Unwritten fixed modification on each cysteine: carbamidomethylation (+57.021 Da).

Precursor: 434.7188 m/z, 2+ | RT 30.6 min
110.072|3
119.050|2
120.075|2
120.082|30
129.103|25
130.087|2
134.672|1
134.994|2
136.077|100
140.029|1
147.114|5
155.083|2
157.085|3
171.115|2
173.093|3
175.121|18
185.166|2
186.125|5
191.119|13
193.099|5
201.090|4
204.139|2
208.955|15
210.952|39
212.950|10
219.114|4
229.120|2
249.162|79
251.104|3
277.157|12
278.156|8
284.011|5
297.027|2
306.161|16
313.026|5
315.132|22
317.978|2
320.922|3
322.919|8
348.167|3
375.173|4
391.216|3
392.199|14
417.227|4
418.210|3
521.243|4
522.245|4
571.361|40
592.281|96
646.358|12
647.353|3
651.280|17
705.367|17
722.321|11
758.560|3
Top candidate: YIAENMK, very high, 99%
Modified residues: none; Elemental formula: C38H61N9O12S; Mass error: +8.1 ppm; Explained intensity: 58%; Protein's organism: Homo sapiens
Peak labels:
mz,ion
147.114,y1
278.156,y2
392.199,y3
521.243,y4
592.281,y5
705.367,y6
277.157,b2
722.321,b6
129.103,y1-H2O
130.087,y1-NH3
375.173,y3-NH3
249.162,a2
173.093,internal-AE-CO
201.090,internal-AE
315.132,internal-AEN
136.077,imm. Y

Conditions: The sample derives from Homo sapiens. Protease used: trypsin. Peptides were fragmented with HCD.